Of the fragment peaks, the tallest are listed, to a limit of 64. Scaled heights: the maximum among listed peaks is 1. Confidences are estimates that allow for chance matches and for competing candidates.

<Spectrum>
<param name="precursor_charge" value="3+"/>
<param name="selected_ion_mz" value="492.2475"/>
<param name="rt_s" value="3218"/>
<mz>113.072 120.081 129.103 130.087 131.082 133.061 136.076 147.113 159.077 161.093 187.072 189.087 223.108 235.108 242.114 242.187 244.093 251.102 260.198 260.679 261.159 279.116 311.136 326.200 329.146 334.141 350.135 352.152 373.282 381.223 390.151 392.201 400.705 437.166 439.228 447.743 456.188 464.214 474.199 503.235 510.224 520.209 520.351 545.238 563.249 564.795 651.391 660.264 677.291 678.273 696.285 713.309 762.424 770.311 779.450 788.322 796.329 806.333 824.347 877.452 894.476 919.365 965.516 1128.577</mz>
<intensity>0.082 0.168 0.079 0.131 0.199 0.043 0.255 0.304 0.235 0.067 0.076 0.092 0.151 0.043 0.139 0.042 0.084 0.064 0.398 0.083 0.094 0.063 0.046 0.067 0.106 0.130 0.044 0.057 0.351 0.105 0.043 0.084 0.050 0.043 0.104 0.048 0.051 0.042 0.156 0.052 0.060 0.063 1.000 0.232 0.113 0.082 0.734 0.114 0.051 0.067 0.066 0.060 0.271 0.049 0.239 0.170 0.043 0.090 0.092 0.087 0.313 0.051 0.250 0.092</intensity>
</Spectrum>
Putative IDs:
#1 GTTSYADQMFLLK | 99%
Modifications: none
Calculated mass: 1473.7174 Da
Intensity explained: 83%
Bonds covered: 10 of 12
From protein: Short transient receptor potential channel 4-associated protein (TRPC4AP, Q8TEL6)
Residues: 545-557
Protein's organism: Homo sapiens
Measured neutral mass: 1473.721 Da
Fragment ions: 147.113 y1 +K | 260.198 y2 +L | 373.282 y3 +L | 520.351 y4 +F | 260.679 y4(2+) | 651.391 y5 +M | 326.200 y5(2+) | 779.450 y6 +Q | 894.476 y7 +D | 447.743 y7(2+) | 965.516 y8 +A | 1128.577 y9 +Y | 564.795 y9(2+) | 159.077 b2 +GT | 510.224 b5 +TSY | 696.285 b7 +AD | 824.347 b8 +Q | 129.103 y1-H2O | 130.087 y1-NH3 | 242.187 y2-H2O | 762.424 y6-NH3 | 877.452 y7-NH3 | 439.228 y7-NH3(2+) | 242.114 b3-H2O | 329.146 b4-H2O | 563.249 b6-H2O | 678.273 b7-H2O | 806.333 b8-H2O | 131.082 a2 | 161.093 TS-CO internal | 187.072 AD internal | 189.087 TS internal | 223.108 SY-CO internal | 235.108 YA internal | 244.093 DQ internal | 251.102 SY internal | 261.159 FL internal | 279.116 MF internal | 334.141 TSY-H2O internal | 350.135 YAD internal | 352.152 TSY internal | 392.201 MFL internal | 437.166 SYAD internal | 120.081 imm. F | 136.076 imm. Y

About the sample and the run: The sample material stems from Homo sapiens. Digestion was done with trypsin. The method of fragmentation was HCD.